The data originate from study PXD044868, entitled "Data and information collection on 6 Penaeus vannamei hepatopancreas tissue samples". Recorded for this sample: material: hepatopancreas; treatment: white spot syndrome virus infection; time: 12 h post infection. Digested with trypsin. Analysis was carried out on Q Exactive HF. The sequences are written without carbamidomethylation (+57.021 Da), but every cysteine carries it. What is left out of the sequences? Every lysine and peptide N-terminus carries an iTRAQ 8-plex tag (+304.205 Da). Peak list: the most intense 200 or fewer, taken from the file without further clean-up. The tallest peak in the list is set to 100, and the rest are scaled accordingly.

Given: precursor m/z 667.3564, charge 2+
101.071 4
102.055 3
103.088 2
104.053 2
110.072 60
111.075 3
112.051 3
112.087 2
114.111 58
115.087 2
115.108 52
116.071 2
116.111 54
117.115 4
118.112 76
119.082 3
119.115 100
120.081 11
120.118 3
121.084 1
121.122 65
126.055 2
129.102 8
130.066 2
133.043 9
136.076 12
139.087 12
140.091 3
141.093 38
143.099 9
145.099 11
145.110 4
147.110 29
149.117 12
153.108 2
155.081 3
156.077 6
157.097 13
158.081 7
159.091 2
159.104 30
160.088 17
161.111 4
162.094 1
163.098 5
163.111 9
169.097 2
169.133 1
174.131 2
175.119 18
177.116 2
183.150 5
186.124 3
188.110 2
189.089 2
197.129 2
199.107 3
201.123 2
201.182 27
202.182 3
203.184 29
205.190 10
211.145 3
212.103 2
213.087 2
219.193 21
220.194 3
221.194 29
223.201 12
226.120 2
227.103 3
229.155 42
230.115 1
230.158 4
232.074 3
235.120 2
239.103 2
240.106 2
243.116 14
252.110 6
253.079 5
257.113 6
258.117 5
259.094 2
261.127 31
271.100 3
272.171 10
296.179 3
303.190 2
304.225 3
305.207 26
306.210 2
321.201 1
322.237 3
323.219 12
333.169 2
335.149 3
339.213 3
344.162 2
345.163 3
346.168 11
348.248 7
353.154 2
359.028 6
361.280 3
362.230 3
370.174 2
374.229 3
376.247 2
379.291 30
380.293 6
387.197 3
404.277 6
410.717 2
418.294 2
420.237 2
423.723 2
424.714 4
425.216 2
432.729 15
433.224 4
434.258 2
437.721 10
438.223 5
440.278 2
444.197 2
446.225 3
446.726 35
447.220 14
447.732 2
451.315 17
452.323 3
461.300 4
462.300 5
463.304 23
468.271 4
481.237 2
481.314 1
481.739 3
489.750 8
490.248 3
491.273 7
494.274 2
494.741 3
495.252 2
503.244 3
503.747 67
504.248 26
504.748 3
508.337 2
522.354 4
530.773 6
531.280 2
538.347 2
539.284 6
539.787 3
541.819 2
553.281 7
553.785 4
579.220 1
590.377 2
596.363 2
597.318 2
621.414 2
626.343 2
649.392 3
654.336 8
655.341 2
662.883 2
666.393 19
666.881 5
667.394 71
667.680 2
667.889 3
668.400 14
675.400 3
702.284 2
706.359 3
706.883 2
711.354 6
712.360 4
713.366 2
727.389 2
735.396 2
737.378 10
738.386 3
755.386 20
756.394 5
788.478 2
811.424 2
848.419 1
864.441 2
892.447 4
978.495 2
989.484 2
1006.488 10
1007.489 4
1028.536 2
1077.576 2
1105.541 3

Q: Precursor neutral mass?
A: Neutral mass = 2 × (m/z − 1.00728) = 1332.698 Da.

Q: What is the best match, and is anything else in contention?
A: GEYTHNVPL (confidence 98%)

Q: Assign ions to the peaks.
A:
| m/z | ion |
|---|---|
| 102.06 | imm(E) |
| 110.07 | imm(H) |
| 111.08 | imm(H) iso1 |
| 114.11 | reporter ion |
| 115.11 | reporter ion |
| 116.11 | reporter ion |
| 117.12 | reporter ion |
| 118.11 | reporter ion |
| 119.12 | reporter ion |
| 120.12 | reporter ion |
| 121.12 | reporter ion |
| 136.08 | imm(Y) |
| 211.15 | y2-H2O |
| 229.16 | y2 |
| 230.16 | y2 iso1 |
| 353.15 | internal-THN |
| 362.23 | b1 |
| 437.72 | b5-H2O++ |
| 438.22 | b5-H2O++ iso1 |
| 446.73 | b5++ |
| 491.27 | b2 |
| 494.74 | b6-H2O++ |
| 503.75 | b6++ |
| 504.25 | b6++ iso1 |
| 504.75 | b6++ iso2 |
| 553.28 | b7++ |
| 553.79 | b7++ iso1 |
| 626.34 | a3 |
| 654.34 | b3 |
| 655.34 | b3 iso1 |
| 727.39 | a4 |
| 737.38 | b4-H2O |
| 738.39 | b4-H2O iso1 |
| 755.39 | b4 |
| 756.39 | b4 iso1 |
| 892.45 | b5 |
| 978.50 | a6 |
| 1006.49 | b6 |
| 1007.49 | b6 iso1 |
| 1105.54 | b7 |

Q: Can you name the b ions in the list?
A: b1, b2, b3, b4, b5, b6 and b7.

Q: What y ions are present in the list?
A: y2.

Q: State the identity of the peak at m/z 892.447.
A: The ion b5 accounts for m/z 892.447: the first 5 residues (GEYTH), charge 1+.